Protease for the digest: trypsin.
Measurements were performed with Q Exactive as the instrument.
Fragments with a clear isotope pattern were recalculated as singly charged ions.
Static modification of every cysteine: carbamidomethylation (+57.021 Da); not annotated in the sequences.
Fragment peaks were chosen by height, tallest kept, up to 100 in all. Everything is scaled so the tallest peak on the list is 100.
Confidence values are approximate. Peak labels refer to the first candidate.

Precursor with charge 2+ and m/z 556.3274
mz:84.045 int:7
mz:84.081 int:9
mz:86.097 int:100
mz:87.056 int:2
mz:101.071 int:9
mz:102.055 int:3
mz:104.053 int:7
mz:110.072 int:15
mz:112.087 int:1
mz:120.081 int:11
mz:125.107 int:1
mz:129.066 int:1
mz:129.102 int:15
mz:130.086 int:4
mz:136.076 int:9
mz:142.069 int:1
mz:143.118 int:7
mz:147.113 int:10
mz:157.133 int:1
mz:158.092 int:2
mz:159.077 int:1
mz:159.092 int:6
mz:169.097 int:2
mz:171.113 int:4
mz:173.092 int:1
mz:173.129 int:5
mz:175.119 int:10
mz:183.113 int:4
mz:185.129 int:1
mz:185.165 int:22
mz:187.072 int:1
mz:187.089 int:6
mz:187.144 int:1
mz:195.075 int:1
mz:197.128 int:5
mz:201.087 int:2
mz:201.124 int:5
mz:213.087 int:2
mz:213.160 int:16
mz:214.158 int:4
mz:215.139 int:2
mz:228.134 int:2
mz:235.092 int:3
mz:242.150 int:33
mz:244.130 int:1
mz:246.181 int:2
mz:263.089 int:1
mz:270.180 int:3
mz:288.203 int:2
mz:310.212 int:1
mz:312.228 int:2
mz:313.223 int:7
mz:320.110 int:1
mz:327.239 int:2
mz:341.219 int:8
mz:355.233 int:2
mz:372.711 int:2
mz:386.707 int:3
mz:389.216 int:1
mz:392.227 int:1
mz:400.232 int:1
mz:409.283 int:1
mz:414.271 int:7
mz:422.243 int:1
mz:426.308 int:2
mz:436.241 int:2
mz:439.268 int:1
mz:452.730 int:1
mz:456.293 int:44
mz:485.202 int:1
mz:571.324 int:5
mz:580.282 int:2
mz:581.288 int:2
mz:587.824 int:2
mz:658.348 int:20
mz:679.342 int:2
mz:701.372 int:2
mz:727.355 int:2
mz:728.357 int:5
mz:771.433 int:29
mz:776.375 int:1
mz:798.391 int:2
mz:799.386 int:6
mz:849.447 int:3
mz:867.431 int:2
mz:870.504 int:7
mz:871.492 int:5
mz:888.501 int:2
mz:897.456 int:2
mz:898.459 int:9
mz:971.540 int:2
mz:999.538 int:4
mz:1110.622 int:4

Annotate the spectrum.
{"y1": 175.119, "y2": 288.203, "y4": 456.293, "y5": 571.324, "y6": 658.348, "y7": 771.433, "y8": 870.504, "b2": 129.066, "b3": 242.150, "b4": 341.219, "y1-NH3": 158.092, "y4-NH3": 439.268, "a2": 101.071, "a3": 214.158, "a4": 313.223, "internal GL-CO": 143.118, "internal AL-CO": 157.133, "internal PA": 169.097, "internal GL": 171.113, "internal LS-CO": 173.129, "internal LS-H2O": 183.113, "internal AL": 185.129, "internal LV-CO": 185.165, "internal LS": 201.124, "internal DP": 213.087, "internal LV": 213.160, "internal GLV": 270.180, "L/I immonium": 86.097, "R-NH3 immonium": 112.087}

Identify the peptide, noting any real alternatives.
AGLVLSDPALR
Reliability: 0.99

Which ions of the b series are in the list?
b2, b3 and b4.

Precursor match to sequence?
Calc. m/z 556.3271, error +0.5 ppm.